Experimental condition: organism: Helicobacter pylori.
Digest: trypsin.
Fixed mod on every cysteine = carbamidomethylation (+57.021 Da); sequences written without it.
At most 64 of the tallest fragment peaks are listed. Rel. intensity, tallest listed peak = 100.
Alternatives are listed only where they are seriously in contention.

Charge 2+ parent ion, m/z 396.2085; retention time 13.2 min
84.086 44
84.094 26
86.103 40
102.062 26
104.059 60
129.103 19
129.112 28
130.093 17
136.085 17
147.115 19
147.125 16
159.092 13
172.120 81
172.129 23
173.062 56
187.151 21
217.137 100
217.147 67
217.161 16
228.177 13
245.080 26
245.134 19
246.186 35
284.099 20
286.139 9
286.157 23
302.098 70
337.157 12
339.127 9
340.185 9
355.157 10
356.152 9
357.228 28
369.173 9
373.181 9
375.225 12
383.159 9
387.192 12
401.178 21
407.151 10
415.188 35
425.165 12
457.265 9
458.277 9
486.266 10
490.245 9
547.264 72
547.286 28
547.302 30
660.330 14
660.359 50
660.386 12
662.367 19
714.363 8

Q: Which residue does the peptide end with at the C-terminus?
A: Lysine, K.

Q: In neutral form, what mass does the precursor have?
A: 790.402 Da, where the mass equals 2 times (m/z − 1.00728).

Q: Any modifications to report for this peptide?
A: Negative.

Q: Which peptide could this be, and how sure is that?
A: MIGDEVK [near certain, 99%]

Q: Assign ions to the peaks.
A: y1 +K (147.115) | y2 +V (246.186) | y3 +E (375.225) | y4 +D (490.245) | y5 +G (547.264) | y6 +I (660.359) | b2 +MI (245.134) | y1-H2O (129.103) | a2 (217.137) | parent-H2O 2+ (387.192) | internal IGD (286.139) | internal GDE (302.098)

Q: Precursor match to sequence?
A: The computed m/z is 396.2020; the error is therefore +16.4 ppm.